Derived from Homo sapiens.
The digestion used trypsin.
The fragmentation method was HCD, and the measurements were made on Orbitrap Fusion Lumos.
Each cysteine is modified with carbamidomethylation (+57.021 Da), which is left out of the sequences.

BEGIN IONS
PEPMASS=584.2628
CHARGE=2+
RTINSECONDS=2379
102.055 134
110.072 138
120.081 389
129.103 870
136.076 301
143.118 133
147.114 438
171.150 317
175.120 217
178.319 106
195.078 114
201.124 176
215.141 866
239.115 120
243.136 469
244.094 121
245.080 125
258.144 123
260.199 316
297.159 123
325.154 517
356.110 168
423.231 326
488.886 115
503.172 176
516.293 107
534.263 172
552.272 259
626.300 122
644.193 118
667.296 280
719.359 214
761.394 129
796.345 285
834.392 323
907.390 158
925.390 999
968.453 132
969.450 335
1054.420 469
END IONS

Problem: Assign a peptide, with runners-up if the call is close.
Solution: LEEQ[Deamidated]DEFEK (confidence 99%)

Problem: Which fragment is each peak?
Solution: [(147.114, "y1"), (423.231, "y3"), (552.272, "y4"), (667.296, "y5"), (796.345, "y6"), (925.390, "y7"), (243.136, "b2"), (129.103, "y1-H2O"), (258.144, "y2-H2O"), (534.263, "y4-H2O"), (215.141, "a2"), (245.080, "internal Q[Deamidated]D"), (102.055, "immonium E"), (120.081, "immonium F")]

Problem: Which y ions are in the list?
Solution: y1, y3, y4, y5, y6 and y7.

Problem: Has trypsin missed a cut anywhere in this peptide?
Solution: No missed sites.

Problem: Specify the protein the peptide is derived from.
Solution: Phosphatidylinositol-3-phosphatase SAC1 (SACM1L, Q9NTJ5), residues 424 to 432.

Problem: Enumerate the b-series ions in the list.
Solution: b2.